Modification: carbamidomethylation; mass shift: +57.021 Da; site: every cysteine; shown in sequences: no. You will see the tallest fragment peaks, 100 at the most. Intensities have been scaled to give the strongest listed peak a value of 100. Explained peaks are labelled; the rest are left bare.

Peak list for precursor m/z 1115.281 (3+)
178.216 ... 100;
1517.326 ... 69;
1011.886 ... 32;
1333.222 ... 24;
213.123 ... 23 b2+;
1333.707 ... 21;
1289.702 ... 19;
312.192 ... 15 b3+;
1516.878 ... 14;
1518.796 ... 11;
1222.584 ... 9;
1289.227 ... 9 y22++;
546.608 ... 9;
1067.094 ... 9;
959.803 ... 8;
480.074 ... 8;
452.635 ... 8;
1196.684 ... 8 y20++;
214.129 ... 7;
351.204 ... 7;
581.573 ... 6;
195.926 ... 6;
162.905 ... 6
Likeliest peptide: (+42.01)-AVVPASLSGQDVGSFAYLTIK(+114.04)DRIPQILTK
Confidence in the match: 0.55
Other possibilities: (+42.01)-AVVPASLSGQDVGSFAYLTIKDRIPQILTK(+114.04) [0.05]
The fragments leave the site open.
Measured neutral mass: 3342.821 Da

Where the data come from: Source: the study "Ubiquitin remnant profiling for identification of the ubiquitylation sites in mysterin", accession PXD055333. Origin (species): Homo sapiens. Experimental condition: strain: HEK293T; material: cells; genotype: mysterin RING finger mutant (H4014N) overexpression; extract: K-ε-GG ubiquitin remnant peptide enrichment. Proteins were cut into peptides with trypsin. Peptides were fragmented with HCD and the spectra were recorded on Orbitrap Fusion Lumos.